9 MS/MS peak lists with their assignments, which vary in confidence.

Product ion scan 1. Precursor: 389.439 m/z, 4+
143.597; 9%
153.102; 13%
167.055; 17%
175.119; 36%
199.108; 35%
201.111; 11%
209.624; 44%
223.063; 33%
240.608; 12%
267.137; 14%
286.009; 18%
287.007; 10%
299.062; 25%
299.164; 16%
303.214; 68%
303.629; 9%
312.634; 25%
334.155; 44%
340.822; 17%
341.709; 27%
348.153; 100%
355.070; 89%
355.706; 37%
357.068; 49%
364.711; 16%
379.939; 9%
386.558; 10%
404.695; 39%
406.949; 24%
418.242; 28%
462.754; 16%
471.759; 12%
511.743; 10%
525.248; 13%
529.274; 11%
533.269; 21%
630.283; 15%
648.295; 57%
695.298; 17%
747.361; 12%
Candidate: RRS(ph)SGALVDDDKR [toss-up, 55%]; alternatively RRSS(ph)GALVDDDKR [toss-up, 40%]
Same sequence; the site is what is uncertain.
Assigned peaks under the best match: 143.597 (y(2)-NH3^2); 175.119 (y(1)); 201.111 (y(3)-NH3^2); 209.624 (y(3)^2); 240.608 (b(3)^2); 267.137 (y(4)^2); 299.164 (b(6)-H3PO4^2); 303.214 (y(2)); 303.629 (b(5)-H2O^2); 312.634 (b(5)^2); 348.153 (b(6)^2); 355.706 (b(7)-H3PO4^2); 404.695 (b(7)^2); 418.242 (y(3)); 462.754 (b(9)-H3PO4^2); 511.743 (b(9)^2); 533.269 (y(4)); 630.283 (y(5)-H2O); 648.295 (y(5)); 695.298 (b(6)); 747.361 (y(6))

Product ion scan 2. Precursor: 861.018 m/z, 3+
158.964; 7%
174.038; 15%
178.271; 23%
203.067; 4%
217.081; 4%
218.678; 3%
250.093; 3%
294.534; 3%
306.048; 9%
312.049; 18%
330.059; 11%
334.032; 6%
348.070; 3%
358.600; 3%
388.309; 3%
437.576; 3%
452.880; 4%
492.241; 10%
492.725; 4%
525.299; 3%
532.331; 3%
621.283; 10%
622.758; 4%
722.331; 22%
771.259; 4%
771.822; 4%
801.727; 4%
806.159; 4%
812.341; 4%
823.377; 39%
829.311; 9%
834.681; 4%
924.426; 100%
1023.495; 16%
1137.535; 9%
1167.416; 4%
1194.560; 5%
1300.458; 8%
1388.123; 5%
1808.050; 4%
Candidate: no reliable match

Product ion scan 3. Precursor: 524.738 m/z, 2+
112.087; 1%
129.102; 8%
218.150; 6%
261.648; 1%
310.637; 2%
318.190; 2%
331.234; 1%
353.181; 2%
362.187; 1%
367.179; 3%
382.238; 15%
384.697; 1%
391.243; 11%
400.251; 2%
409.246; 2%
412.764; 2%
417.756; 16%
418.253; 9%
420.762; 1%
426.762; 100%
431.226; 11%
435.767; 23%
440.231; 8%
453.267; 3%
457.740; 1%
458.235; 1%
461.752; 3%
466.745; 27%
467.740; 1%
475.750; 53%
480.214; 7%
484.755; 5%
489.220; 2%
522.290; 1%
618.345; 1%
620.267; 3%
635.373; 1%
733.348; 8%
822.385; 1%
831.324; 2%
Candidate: RRAS(ph)S(ph)LKA [near certain, 99%]
Modified residues: phosphorylation on S4 and phosphorylation on S5
Backbone bonds with an ion: 3 of 7
Order taken from the database: R1-S5
Assigned peaks: 112.087 (Imm-R-NH3); 218.150 (y(2)); 310.637 (b(5)-H3PO4^2); 331.234 (y(3)); 367.179 (b(6)-H3PO4^2); 400.251 (y(4)-H3PO4); 431.226 (b(7)-H3PO4^2); 453.267 (b(4)-H3PO4); 475.750 (prec-H3PO4^2); 480.214 (b(7)^2); 620.267 (b(5)-H3PO4); 733.348 (b(6)-H3PO4); 831.324 (b(6))

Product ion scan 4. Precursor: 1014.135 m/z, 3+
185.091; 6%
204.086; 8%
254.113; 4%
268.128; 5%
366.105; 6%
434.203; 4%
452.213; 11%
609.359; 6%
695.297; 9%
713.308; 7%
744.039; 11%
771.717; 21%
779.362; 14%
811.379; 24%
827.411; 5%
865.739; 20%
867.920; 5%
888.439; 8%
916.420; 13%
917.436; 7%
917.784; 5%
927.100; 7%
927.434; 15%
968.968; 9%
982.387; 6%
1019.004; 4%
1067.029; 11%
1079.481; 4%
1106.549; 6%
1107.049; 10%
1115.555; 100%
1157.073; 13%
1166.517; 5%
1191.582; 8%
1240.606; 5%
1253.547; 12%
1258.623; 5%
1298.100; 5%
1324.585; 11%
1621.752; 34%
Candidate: unknown

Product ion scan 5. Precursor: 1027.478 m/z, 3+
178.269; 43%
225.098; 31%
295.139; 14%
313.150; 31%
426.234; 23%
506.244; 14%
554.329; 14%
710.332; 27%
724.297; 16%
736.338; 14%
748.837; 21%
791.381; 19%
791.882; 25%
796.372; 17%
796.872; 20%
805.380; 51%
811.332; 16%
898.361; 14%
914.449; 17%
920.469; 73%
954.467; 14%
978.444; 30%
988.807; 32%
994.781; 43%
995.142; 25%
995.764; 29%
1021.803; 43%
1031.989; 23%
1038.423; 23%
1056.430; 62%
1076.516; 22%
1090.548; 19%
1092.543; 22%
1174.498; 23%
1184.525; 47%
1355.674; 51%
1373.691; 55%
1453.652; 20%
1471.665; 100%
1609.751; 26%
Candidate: unassigned

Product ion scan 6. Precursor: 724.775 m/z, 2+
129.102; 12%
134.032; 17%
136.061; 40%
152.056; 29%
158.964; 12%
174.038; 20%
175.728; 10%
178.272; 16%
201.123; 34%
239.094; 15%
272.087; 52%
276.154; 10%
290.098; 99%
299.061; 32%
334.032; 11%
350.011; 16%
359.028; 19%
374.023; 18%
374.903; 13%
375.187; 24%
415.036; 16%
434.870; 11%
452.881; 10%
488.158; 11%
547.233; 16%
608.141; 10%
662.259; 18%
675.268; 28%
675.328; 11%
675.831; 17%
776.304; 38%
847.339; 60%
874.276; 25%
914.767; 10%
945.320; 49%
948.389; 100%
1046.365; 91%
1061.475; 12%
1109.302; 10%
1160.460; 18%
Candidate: SSDITANDSS(ph)DEK [toss-up, 50%]; alternatively SSDITANDS(ph)SDEK [toss-up, 50%]
Same sequence; the site is what is uncertain.
Assigned peaks under the best match: 129.102 (y(1)-H2O); 272.087 (b(3)-H2O); 276.154 (y(2)); 290.098 (b(3)); 547.233 (y(5)-H3PO4); 662.259 (y(6)-H3PO4); 776.304 (y(7)-H3PO4); 847.339 (y(8)-H3PO4); 874.276 (y(7)); 945.320 (y(8)); 948.389 (y(9)-H3PO4); 1046.365 (y(9)); 1061.475 (y(10)-H3PO4)

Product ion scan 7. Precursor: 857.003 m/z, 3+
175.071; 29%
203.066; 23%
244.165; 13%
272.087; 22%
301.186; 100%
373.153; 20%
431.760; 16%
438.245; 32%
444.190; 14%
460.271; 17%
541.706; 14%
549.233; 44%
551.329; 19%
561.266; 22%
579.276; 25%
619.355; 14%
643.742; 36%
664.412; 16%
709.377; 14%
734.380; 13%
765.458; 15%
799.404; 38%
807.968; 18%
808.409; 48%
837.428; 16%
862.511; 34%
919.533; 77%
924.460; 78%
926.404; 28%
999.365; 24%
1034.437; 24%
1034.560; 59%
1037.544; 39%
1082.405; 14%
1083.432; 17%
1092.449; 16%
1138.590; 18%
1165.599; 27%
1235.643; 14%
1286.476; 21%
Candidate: DSSNSEDS(ph)EDEEMDGPTLLHPGK [very likely, 95%]
Modified residues: phosphorylation on S8
Backbone bonds with an ion: 11 of 22
Order taken from the database: D1-S2, S3-N4, S5-E12, P21-K23
Assigned peaks: 175.071 (a(2)); 203.066 (b(2)); 272.087 (b(3)-H2O); 301.186 (y(3)); 431.760 (y(8)^2); 438.245 (y(4)); 460.271 (y(9)^2); 551.329 (y(5)); 664.412 (y(6)); 765.458 (y(7)); 862.511 (y(8)); 919.533 (y(9)); 926.404 (y(17)-H3PO4^2); 1034.437 (y(19)-H3PO4^2); 1034.560 (y(10)); 1083.432 (y(19)^2); 1165.599 (y(11))

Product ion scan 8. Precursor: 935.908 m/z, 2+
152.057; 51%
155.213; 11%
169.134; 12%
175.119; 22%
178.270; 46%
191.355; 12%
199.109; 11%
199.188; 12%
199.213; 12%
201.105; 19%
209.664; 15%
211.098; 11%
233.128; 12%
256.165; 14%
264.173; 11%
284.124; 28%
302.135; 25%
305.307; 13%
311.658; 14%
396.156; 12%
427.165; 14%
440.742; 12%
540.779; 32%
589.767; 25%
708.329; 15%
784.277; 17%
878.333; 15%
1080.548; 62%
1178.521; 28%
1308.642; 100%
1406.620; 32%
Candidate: no peptide assigned

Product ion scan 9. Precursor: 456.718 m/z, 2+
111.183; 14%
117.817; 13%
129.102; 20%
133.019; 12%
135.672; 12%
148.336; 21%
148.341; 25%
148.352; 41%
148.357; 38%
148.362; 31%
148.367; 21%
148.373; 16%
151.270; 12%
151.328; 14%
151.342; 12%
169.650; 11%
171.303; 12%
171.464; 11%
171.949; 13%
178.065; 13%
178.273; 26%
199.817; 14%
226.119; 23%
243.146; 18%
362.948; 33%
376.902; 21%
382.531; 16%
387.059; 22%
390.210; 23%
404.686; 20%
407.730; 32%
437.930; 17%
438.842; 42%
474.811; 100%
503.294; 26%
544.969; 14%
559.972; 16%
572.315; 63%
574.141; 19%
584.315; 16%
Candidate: NKS(ph)LSQR [near certain, 99%]
Modified residues: phosphorylation on S3
Backbone bonds with an ion: 3 of 6
Order taken from the database: N1-K2, S5-R7
Assigned peaks: 226.119 (b(2)-NH3); 243.146 (b(2)); 390.210 (y(3)); 407.730 (prec-H3PO4^2); 503.294 (y(4)); 572.315 (y(5)-H3PO4)

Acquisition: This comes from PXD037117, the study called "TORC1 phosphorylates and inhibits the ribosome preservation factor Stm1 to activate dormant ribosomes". The study's record names Saccharomyces cerevisiae and Homo sapiens. Tandem mass spectra were obtained on Orbitrap Fusion Lumos.